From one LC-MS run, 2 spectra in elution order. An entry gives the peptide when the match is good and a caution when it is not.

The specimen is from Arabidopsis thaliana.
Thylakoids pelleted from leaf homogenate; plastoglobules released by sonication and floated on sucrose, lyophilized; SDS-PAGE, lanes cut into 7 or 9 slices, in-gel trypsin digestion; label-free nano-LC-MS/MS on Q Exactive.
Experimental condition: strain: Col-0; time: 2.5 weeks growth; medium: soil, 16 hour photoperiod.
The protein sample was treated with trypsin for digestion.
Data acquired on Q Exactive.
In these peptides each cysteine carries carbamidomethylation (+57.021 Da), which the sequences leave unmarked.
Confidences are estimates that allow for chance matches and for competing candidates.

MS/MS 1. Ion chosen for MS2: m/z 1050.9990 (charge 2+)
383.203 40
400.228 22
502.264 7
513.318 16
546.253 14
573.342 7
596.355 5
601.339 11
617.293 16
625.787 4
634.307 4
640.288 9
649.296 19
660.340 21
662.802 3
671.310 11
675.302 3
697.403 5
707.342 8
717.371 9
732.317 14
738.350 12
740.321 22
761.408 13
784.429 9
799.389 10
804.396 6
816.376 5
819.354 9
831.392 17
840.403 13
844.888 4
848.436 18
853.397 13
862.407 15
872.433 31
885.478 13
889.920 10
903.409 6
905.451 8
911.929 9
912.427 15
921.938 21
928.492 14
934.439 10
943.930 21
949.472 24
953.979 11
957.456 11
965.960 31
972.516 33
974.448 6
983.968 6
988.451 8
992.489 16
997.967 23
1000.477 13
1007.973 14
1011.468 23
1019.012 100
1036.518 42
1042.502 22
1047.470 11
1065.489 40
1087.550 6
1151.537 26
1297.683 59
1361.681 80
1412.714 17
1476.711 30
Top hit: GIYPAVDPLDSTSTM[Oxidation]LQPR, carrying an aluminium ion in place of three protons (+23.958 Da) at an undetermined site
How sure: fairly high, 90%
Precursor neutral mass: 2099.983 Da
Ions assigned: {"1361.681": "y(12)", "1297.683": "y(12)-CH4SO", "1036.518": "y(9)", "383.203": "y(3)-NH3", "1065.489": "b(10)", "972.516": "y(9)-CH4SO", "965.960": "y(17)^2", "1151.537": "y(10)", "949.472": "y(8)", "740.321": "b(7)", "1042.502": "prec-NH3^2", "400.228": "y(3)", "660.340": "y(5)", "848.436": "y(7)", "831.392": "y(7)-NH3", "617.293": "internal PAVD[Cation:Al]PL", "513.318": "y(4)", "761.408": "y(6)", "885.478": "y(8)-CH4SO", "1047.470": "b(10)-H2O", "601.339": "b(6)", "819.354": "b(8)-H2O", "502.264": "b(5)", "573.342": "a(6)", "1087.550": "y(10)-CH4SO", "697.403": "y(6)-CH4SO", "596.355": "y(5)-CH4SO"}

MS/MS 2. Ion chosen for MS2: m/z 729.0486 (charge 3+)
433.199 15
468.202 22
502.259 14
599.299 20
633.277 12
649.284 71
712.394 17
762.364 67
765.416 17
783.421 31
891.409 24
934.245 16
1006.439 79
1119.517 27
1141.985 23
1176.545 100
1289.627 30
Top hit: ELQDIIAILGLDELSEE[Methyl]DR
How sure: low, 40%
Competing matches: ELQDIIAILGLDELSEED[Methyl]R (very low, 30%); ELQDIIAILGLDELSE[Methyl]EDR (very low, 15%); ELQDIIAILGLDELSEEDR[Methyl] (very low, 5%)
The peaks do not settle the modification site.
Precursor neutral mass: 2184.124 Da
Ions assigned (first sequence): {"1176.545": "y(10)", "1006.439": "y(8)", "649.284": "y(5)", "762.364": "y(6)", "783.421": "b(7)", "1289.627": "y(11)", "1119.517": "y(9)", "891.409": "y(7)", "468.202": "b(4)-H2O", "599.299": "b(5)", "765.416": "b(7)-H2O", "712.394": "b(6)", "433.199": "y(3)"}